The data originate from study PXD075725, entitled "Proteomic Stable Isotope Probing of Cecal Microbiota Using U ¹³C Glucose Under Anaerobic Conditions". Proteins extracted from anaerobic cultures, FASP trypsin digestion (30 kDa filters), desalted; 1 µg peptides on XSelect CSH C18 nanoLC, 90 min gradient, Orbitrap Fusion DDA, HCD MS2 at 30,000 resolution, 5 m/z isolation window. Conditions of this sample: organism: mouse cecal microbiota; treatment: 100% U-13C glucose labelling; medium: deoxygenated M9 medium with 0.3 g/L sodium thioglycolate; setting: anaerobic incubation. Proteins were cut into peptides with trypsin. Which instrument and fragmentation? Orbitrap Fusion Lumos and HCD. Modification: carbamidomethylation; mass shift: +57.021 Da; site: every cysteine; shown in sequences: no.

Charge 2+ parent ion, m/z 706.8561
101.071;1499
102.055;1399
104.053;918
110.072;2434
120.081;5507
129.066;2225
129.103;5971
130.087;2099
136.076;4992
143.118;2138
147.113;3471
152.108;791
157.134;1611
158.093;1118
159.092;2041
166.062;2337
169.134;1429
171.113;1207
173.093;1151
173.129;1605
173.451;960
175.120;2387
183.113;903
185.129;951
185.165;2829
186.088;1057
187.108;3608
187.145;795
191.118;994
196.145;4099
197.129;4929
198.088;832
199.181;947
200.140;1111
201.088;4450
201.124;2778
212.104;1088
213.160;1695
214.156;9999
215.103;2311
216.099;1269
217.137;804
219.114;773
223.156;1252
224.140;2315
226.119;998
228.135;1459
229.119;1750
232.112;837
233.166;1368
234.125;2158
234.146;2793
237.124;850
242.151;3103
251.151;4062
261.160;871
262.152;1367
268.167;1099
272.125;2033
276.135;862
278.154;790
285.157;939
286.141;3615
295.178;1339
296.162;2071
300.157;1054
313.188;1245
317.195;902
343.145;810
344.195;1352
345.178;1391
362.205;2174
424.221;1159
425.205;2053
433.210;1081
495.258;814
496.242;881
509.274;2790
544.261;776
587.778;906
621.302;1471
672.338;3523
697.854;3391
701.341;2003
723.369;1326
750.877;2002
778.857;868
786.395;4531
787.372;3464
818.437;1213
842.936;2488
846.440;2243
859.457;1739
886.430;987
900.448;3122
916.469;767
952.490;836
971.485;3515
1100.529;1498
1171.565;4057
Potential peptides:
1. QIAEALDYFQSK - very strong, 99%
Formula: C64H97N15O21
Calculated mass: 1411.6983 Da
Precursor mass error: -0.5 ppm
Share of listed intensity explained: 44%
Bond coverage: 10 of 11
Measured neutral mass: 1411.698 Da
Labelled peaks: 147.113 y1, 234.146 y2, 362.205 y3, 509.274 y4, 672.338 y5, 787.372 y6, 900.448 y7, 971.485 y8, 1100.529 y9, 1171.565 y10, 242.151 b2, 313.188 b3, 129.103 y1-H2O, 130.087 y1-NH3, 344.195 y3-H2O, 345.178 y3-NH3, 224.140 b2-H2O, 295.178 b3-H2O, 296.162 b3-NH3, 424.221 b4-H2O, 425.205 b4-NH3, 495.258 b5-H2O, 496.242 b5-NH3, 723.369 b7-H2O, 886.430 b8-H2O, 101.071 a1, 214.156 a2, 697.854 p-H2O 2+, 272.125 internal AEA, 300.157 internal ALD, 102.055 imm(E), 120.081 imm(F), 136.076 imm(Y)